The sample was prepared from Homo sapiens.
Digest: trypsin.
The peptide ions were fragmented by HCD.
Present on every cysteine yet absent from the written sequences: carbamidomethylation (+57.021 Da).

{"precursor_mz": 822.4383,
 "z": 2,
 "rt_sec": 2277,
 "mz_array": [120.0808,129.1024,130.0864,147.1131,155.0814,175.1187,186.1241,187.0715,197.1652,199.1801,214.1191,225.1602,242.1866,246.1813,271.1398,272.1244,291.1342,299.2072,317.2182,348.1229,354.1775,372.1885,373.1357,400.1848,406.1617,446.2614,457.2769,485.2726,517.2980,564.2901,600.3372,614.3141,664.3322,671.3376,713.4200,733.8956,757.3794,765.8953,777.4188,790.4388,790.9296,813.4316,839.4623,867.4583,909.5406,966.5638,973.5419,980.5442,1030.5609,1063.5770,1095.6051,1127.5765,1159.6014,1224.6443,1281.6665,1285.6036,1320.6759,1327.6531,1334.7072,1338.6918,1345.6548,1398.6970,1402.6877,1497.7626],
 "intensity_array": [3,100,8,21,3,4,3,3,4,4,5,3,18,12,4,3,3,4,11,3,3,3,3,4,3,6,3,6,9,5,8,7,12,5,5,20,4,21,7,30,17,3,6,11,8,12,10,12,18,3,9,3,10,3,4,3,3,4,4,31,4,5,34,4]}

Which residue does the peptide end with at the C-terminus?
Lysine, K.

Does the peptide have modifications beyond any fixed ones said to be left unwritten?
Yep: oxidation on M11.

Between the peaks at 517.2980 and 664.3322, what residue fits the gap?
Observed difference: 147.0342. Matching residue: methionine (M) with oxidation. Residue mass: 147.0354.

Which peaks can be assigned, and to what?
ion	m/z
y1 +K	147.1131
y2 +V	246.1813
y3 +A	317.2182
y4 +E	446.2614
y5 +A	517.2980
y6 +M[Oxidation]	664.3322
y7 +L	777.4188
y9 +PV	973.5419
y10 +G	1030.5609
y11 +E	1159.6014
y13 +GE	1345.6548
y14 +G	1402.6877
y15²⁺ +K	765.8953
b2 +LK	242.1866
b3 +G	299.2072
b5 +GE	485.2726
b6 +E	614.3141
b7 +G	671.3376
b9 +PV	867.4583
b10 +L	980.5442
b11 +M[Oxidation]	1127.5765
b11²⁺	564.2901
b13 +AE	1327.6531
b14 +A	1398.6970
b15 +V	1497.7626
y1-H2O	129.1024
y1-NH3	130.0864
y6-CH4SO	600.3372
y7-CH4SO	713.4200
y9-CH4SO	909.5406
y10-CH4SO	966.5638
y11-CH4SO	1095.6051
y12-CH4SO	1224.6443
y13-CH4SO	1281.6665
y14-CH4SO	1338.6918
y15-CH4SO²⁺	733.8956
y15-NH3²⁺	757.3794
b2-NH3	225.1602
b11-CH4SO	1063.5770
a5	457.2769
a9	839.4623
precursor-CH4SO²⁺	790.4388
precursor-H2O²⁺	813.4316
internal GP	155.0814
internal KG	186.1241
internal GE	187.0715
internal AEA	272.1244
internal M[Oxidation]AE	348.1229
internal KGGE	372.1885
internal GGEE	373.1357

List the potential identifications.
LKGGEEGPVLM[Oxidation]AEAVK
Estimated probability: 99%

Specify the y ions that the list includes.
y1, y2, y3, y4, y5, y6, y7, y9, y10, y11, y13, y14 and y15.

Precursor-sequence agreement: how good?
That is an error of +1.2 ppm, since the calculated m/z is 822.4373.

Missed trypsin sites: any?
Cleavage did not occur after K2; the total is 1.